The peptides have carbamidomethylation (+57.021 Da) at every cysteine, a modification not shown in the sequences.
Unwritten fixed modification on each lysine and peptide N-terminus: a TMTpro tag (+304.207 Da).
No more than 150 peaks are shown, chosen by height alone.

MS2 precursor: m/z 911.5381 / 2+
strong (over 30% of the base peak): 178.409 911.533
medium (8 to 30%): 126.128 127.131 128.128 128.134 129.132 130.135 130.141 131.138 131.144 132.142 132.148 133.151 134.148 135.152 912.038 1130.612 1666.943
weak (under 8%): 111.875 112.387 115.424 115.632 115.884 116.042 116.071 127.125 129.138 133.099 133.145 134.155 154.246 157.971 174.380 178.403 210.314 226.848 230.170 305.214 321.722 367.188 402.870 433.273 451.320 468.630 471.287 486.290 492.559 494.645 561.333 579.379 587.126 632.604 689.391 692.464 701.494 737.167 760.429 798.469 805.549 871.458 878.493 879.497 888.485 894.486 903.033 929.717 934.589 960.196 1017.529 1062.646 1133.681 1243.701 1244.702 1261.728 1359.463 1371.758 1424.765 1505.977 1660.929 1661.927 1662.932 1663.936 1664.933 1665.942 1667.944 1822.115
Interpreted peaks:
126.128  reporter
127.125  reporter
127.131  reporter
128.128  reporter
128.134  reporter
129.132  reporter
129.138  reporter
130.135  reporter
130.141  reporter
131.138  reporter
131.144  reporter
132.142  reporter
132.148  reporter
133.145  reporter
133.151  reporter
134.148  reporter
134.155  reporter
135.152  reporter
305.214  tag ion
433.273  b1
451.320  y1
561.333  b2
579.379  y2
689.391  b3
692.464  y3
760.429  b4
805.549  y4
871.458  b5-NH3
888.485  b5
903.033  p-NH3++
911.533  p++
912.038  p++ 13C
934.589  y5
1017.529  b6
1062.646  y6
1130.612  b7
1133.681  y7
1243.701  b8
1244.702  b8 13C
1371.758  b9
Peptide: QQQAQELLQK
Certainty: 0.99
Modified residues: only the fixed ones
Intensity explained: 58%
Backbone bonds with an ion: 9 of 9
From protein: Gem-associated protein 5 (GEMIN5, Q8TEQ6)
Observed mass: 1821.062 Da
Specificity: one end was not made by the enzyme
Order not shown by the fragments: none

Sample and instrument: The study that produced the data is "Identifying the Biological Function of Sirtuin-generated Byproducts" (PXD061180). In terms of species, the sample is from Homo sapiens. Experimental condition: strain: HCT116; material: cell lysate; extract: soluble fraction after 48-58 °C heat gradient; multiplexed treatments: water control, O-acetyl-ADP-ribose, ADP-ribose, nicotinamide, NAD, AMP (1 mM each). Protease: trypsin. Mass spectrometer: Orbitrap Fusion Lumos. Fragmentation method: HCD.